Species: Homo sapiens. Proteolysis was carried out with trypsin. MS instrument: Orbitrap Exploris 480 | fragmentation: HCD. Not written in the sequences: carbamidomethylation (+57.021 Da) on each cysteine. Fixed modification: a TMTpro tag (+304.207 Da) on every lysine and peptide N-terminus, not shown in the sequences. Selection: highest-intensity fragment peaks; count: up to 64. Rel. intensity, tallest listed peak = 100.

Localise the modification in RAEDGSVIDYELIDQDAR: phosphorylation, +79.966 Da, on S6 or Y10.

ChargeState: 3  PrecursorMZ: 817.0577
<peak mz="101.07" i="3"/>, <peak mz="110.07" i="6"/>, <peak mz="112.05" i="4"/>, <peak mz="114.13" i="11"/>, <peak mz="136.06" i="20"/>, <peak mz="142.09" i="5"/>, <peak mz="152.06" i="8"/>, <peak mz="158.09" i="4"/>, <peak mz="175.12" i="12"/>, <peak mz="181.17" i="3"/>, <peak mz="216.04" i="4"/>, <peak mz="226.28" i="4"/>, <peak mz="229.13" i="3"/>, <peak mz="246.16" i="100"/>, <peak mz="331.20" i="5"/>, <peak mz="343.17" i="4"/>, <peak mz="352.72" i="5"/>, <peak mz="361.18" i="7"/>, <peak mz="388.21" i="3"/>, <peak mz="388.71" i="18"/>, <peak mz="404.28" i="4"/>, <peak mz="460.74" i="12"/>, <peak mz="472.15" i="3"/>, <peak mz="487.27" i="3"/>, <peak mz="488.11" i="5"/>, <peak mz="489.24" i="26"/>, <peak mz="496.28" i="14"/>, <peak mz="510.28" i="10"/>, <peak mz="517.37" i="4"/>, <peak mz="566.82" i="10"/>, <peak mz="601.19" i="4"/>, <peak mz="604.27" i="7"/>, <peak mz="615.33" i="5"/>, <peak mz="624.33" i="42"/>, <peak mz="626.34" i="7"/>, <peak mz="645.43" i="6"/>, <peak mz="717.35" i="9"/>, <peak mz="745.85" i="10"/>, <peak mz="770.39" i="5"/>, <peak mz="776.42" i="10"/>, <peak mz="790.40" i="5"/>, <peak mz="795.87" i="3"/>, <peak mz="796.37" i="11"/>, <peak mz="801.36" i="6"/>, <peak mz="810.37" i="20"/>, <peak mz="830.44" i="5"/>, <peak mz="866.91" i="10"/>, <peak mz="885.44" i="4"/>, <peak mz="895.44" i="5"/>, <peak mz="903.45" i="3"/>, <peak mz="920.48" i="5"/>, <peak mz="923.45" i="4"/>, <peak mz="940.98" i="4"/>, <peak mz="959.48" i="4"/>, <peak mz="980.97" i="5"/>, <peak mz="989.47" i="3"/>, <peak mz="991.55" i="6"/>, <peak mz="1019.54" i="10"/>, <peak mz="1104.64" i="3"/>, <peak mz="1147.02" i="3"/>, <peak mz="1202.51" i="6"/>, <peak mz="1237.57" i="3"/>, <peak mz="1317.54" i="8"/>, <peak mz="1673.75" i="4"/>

The answer is Y10, corresponding to RAEDGSVIDY(ph)ELIDQDAR. It is Y10, and not S6, that fits b6^2+ at 460.74, b8^2+ at 566.82 and b9^2+ at 624.33.

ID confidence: secure, 99%
Identified fragments: 101.07: immonium Q, 158.09: y1-NH3, 175.12: y1, 216.04: immonium Y(ph), 229.13: y2-NH3, 246.16: y2, 331.20: b3^2+, 343.17: y3-H2O, 361.18: y3, 388.71: b4^2+, 460.74: b6^2+, 472.15: int IDY(ph), 488.11: int DY(ph)E, 489.24: y4, 510.28: b7^2+, 566.82: b8^2+, 601.19: int IDY(ph)E, 604.27: y5, 615.33: b9-H2O^2+, 624.33: b9^2+, 717.35: y6, 745.85: b10^2+, 776.42: b4, 801.36: b11-H2O^2+, 810.37: b11^2+, 830.44: y7, 866.91: b12^2+, 903.45: b6-NH3, 920.48: b6, 923.45: b13^2+, 959.48: y8, 980.97: b14^2+, 991.55: a7, 1019.54: b7, 1202.51: y9, 1317.54: y10, 1673.75: y14